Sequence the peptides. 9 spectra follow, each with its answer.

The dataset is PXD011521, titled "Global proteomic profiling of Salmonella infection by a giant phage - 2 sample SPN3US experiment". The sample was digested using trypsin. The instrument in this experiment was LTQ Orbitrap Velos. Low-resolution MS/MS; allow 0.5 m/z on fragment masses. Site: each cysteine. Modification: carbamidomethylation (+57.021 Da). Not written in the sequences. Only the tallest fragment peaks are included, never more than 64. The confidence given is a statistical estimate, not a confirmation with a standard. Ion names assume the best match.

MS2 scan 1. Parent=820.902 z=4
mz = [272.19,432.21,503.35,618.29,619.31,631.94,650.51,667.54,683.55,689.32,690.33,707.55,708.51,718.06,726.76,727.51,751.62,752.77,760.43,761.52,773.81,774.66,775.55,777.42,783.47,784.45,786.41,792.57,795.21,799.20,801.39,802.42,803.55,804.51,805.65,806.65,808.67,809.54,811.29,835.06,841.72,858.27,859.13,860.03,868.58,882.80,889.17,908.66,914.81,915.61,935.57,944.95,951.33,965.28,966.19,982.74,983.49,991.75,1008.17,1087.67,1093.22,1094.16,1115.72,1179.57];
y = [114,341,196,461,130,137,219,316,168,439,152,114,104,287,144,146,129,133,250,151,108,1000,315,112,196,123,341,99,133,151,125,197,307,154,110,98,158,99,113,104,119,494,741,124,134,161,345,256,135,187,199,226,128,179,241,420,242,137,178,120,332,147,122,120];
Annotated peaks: 272.19 -> y2, 432.21 -> y3, 503.35 -> y4, 618.29 -> y5, 689.32 -> y6, 760.43 -> y7, 650.51 -> y12^2, 858.27 -> y16^2, 1179.57 -> b11, 783.47 -> b15^2, 991.75 -> b19^2, 774.66 -> b15-H2O^2, 982.74 -> b19-H2O^2, 1087.67 -> b21-H2O^2, 690.33 -> y6 iso1, 761.52 -> y7 iso1
Top hit: APLQEPEM[Oxidation]APVTATISDTLPITVEAADACPR
Confidence in the match: 0.90
Calculated mass: 3279.6003 Da

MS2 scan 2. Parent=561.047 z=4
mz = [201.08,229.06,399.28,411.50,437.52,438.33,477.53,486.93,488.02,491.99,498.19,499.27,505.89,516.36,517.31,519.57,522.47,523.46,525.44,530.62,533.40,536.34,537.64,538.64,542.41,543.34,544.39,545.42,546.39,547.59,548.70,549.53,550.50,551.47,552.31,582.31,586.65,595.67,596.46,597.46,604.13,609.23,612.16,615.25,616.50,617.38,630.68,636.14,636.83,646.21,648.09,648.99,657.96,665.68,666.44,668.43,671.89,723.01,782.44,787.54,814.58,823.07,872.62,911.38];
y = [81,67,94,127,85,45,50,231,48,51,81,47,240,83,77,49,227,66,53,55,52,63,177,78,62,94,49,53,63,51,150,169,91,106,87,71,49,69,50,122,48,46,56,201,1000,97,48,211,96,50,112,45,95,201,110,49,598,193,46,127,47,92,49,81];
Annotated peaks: 616.50 -> y11^2, 411.50 -> y11^3, 723.01 -> y13^2, 787.54 -> y14^2, 823.07 -> y15^2, 872.62 -> y16^2, 615.25 -> y17^3, 671.89 -> y19^3, 229.06 -> b2, 399.28 -> b4, 498.19 -> b5, 597.46 -> b6, 668.43 -> b7, 911.38 -> b9, 505.89 -> b10^2, 201.08 -> a2
Top hit: DIAVVVAENVPAADILSECKK
Confidence in the match: 0.90
Calculated mass: 2240.1722 Da

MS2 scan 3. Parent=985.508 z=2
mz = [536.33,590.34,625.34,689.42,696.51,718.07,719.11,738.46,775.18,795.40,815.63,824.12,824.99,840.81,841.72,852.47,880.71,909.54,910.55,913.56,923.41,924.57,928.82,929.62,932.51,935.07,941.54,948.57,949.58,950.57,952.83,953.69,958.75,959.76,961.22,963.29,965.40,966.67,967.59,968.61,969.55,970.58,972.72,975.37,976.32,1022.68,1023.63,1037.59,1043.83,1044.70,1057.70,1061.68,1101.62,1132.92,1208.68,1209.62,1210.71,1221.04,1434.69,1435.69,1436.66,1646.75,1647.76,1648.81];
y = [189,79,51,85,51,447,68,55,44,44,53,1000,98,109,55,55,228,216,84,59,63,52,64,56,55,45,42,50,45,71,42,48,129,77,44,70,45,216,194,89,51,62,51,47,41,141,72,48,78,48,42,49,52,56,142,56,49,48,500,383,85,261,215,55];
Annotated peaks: 590.34 -> y5, 689.42 -> y6, 852.47 -> y7, 909.54 -> y8, 1022.68 -> y9, 1208.68 -> y11, 1434.69 -> y13, 718.07 -> y13^2, 1646.75 -> y15, 824.12 -> y15^2, 880.71 -> y16^2, 536.33 -> b5, 948.57 -> b9, 1061.68 -> b10, 910.55 -> y8 iso1, 1023.63 -> y9 iso1, 1209.62 -> y11 iso1, 1435.69 -> y13 iso1, 1647.76 -> y15 iso1
Top hit: LPIPDPEGELGYVMNAVR
Confidence in the match: 0.90
Calculated mass: 1968.9979 Da

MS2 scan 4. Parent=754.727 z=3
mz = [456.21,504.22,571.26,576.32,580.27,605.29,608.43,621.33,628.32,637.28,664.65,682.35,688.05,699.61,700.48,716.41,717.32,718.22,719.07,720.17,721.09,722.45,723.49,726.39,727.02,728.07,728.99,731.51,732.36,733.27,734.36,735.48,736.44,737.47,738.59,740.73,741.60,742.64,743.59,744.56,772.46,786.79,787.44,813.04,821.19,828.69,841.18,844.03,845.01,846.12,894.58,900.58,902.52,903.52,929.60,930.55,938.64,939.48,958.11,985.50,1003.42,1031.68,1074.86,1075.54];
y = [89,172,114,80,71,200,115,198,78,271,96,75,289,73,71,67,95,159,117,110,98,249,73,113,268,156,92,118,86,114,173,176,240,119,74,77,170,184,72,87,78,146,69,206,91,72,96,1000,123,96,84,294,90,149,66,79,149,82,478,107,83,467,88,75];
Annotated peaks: 608.43 -> y12^2, 722.45 -> y14^2, 844.03 -> y16^2, 900.58 -> y17^2, 958.11 -> y18^2, 1031.68 -> y19^2, 576.32 -> b5, 716.41 -> b13-H2O^2
Top hit: LSFDINEDIAAPYIATGARPK
Confidence in the match: 0.99
Calculated mass: 2261.1692 Da

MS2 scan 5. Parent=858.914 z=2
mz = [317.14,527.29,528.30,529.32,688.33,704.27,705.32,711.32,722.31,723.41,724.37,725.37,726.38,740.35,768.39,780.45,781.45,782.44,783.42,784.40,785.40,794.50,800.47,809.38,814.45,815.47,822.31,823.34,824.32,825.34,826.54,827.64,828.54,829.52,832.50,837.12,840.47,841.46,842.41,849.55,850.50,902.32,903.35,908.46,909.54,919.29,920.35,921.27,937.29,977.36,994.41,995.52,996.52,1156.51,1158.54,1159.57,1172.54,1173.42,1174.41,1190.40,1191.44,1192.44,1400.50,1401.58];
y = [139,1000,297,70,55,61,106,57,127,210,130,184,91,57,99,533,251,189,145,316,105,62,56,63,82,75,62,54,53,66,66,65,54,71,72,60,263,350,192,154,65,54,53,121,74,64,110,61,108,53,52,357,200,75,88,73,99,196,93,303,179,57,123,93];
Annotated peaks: 317.14 -> y3, 527.29 -> y5, 723.41 -> y7, 780.45 -> y8, 908.46 -> y9, 995.52 -> y10, 1158.54 -> y11, 722.31 -> b6, 809.38 -> b7, 937.29 -> b8, 994.41 -> b9, 1190.40 -> b11, 1400.50 -> b13, 704.27 -> b6-H2O, 919.29 -> b8-H2O, 920.35 -> b8-NH3, 977.36 -> b9-NH3, 1172.54 -> b11-H2O, 1173.42 -> b11-NH3, 705.32 -> y7-H2O or b6-NH3, 528.30 -> y5 iso1, 781.45 -> y8 iso1, 909.54 -> y9 iso1, 921.27 -> b8-NH3 iso1, 996.52 -> y10 iso1, 1159.57 -> y11 iso1, 1174.41 -> b11-NH3 iso1, 1191.44 -> b11 iso1, 1401.58 -> b13 iso1
Top hit: SQDNNYSQGPVPLAAR
Confidence in the match: 0.99
Calculated mass: 1715.8227 Da

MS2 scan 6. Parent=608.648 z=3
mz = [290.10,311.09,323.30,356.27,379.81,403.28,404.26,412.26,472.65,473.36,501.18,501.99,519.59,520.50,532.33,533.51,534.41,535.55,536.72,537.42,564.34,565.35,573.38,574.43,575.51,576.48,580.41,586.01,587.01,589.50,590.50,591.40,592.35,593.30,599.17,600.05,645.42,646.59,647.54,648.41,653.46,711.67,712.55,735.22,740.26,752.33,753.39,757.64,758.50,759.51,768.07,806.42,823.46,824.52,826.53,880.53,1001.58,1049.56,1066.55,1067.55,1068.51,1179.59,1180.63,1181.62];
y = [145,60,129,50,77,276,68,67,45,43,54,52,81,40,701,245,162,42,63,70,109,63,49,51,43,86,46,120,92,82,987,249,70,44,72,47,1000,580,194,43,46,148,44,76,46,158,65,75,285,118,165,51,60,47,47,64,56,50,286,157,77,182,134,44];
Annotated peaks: 290.10 -> y2, 403.28 -> y3, 532.33 -> y4, 645.42 -> y5, 323.30 -> y5^2, 758.50 -> y6, 379.81 -> y6^2, 1001.58 -> y8, 757.64 -> y13^2, 311.09 -> b2, 653.46 -> b5, 752.33 -> b6, 823.46 -> b7, 412.26 -> b7^2, 880.53 -> b8, 1066.55 -> b9, 1179.59 -> b10, 590.50 -> b10^2, 711.67 -> b12^2, 768.07 -> b13^2, 806.42 -> b7-NH3, 1049.56 -> b9-NH3, 404.26 -> y3 iso1, 533.51 -> y4 iso1, 753.39 -> b6 iso1, 759.51 -> y6 iso1, 1067.55 -> b9 iso1, 1180.63 -> b10 iso1
Top hit: YFLDNVAGWILELDR
Confidence in the match: 0.99
Calculated mass: 1822.9254 Da

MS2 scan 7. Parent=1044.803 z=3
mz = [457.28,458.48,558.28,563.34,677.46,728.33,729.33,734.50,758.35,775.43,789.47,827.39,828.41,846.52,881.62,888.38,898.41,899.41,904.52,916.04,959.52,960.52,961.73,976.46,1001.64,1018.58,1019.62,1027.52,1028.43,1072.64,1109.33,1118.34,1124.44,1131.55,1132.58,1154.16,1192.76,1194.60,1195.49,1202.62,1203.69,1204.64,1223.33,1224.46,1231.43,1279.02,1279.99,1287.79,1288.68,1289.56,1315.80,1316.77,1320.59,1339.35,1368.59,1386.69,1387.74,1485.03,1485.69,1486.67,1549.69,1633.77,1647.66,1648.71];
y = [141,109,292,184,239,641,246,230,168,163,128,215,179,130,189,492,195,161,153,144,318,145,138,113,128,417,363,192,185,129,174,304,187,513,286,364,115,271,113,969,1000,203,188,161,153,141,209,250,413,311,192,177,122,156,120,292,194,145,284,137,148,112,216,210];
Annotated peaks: 457.28 -> y3, 558.28 -> y4, 728.33 -> y6, 827.39 -> y7, 898.41 -> y8, 1485.69 -> y14, 1124.44 -> b9, 1647.66 -> b14, 1018.58 -> b18^2, 1118.34 -> b20^2, 1231.43 -> b23^2, 1368.59 -> b12-NH3, 1279.02 -> b24-H2O^2, 729.33 -> y6 iso1, 1486.67 -> y14 iso1, 1648.71 -> b14 iso1
Top hit: FNLLDENDYSSSYVGTDDQAAVGITYQF
Confidence in the match: 0.90
Calculated mass: 3131.3884 Da

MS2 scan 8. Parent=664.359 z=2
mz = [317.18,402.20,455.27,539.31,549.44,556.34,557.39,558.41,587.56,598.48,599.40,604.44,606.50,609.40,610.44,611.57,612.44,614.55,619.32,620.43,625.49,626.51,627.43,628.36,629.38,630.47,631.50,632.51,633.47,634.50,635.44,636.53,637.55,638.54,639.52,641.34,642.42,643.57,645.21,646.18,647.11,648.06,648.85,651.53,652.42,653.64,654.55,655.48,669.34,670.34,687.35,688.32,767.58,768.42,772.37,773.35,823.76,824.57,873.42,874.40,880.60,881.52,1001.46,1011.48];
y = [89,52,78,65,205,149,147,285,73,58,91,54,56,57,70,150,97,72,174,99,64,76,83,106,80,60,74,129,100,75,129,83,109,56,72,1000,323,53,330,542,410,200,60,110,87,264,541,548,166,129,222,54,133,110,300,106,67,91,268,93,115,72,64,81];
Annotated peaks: 317.18 -> y3, 641.34 -> y6, 772.37 -> y7, 873.42 -> y8, 1001.46 -> y9, 558.41 -> y10^2, 455.27 -> b4, 556.34 -> b5, 687.35 -> b6, 1011.48 -> b9, 539.31 -> b5-NH3, 669.34 -> b6-H2O, 655.48 -> precursor-H2O^2, 642.42 -> y6 iso1, 688.32 -> b6 iso1, 773.35 -> y7 iso1, 874.40 -> y8 iso1
Top hit: VLNQTMPQVAAR
Confidence in the match: 0.99
Calculated mass: 1326.7078 Da

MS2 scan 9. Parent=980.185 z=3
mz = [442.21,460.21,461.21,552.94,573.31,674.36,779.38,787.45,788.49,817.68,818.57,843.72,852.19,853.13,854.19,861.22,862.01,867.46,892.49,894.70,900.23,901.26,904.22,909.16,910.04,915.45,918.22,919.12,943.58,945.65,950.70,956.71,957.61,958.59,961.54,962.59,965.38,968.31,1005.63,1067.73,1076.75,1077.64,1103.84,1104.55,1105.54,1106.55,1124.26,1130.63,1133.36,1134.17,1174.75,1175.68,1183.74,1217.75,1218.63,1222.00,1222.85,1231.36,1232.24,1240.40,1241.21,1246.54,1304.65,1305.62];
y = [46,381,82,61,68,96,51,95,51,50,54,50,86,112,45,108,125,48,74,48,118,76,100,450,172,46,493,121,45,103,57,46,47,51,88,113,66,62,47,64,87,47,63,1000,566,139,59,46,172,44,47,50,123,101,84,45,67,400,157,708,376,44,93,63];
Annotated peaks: 460.21 -> y4, 573.31 -> y5, 674.36 -> y6, 787.45 -> y7, 1104.55 -> y10, 552.94 -> y10^2, 1217.75 -> y11, 1304.65 -> y12, 958.59 -> y18^2, 961.54 -> y27^3, 918.22 -> b18^2, 1076.75 -> b21^2, 1133.36 -> b22^2, 1183.74 -> b23^2, 1240.40 -> b24^2, 442.21 -> y4-H2O, 909.16 -> b18-H2O^2, 1231.36 -> b24-H2O^2, 779.38 -> a8, 461.21 -> y4 iso1, 788.49 -> y7 iso1, 1105.54 -> y10 iso1, 1218.63 -> y11 iso1, 1305.62 -> y12 iso1
Top hit: GHSNIQGLTDLGLLSQSLPGYLTLPSEK
Confidence in the match: 0.90
Calculated mass: 2937.5448 Da